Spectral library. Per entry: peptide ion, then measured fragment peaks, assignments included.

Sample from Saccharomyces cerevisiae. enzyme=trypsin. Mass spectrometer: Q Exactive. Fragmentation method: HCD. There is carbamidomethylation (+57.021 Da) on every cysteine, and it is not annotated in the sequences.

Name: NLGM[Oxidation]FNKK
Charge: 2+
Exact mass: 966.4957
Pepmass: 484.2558
m/z	Relative intensity	Ion
70.030	3
84.082	13	imm K-NH3
86.097	31	imm L/I
87.056	7	a1
88.040	16
110.072	5
120.081	4	imm F
129.103	16	y1-H2O
130.087	6	y1-NH3
136.076	12
147.113	13	y1
155.118	8
183.113	11
187.145	4
200.140	100	a2
205.064	4	internal-GM[Oxidation]
228.135	21	b2
243.146	3	internal-NK
275.208	5	y2
338.693	3	y6-CH4SO++
370.691	9	y6++
395.236	6	y7-CH4SO++
400.227	8
427.235	16	y7++
432.229	19
443.743	5
452.257	18	parent-CH4SO++
461.743	5
467.236	4
475.253	3	parent-H2O++
475.743	14	parent-NH3++
491.252	3
504.244	3
536.321	5	y4
633.286	3
676.379	26	y6-CH4SO
683.357	3	y5
740.376	52	y6
796.339	3
863.444	6
Match probability: 0.99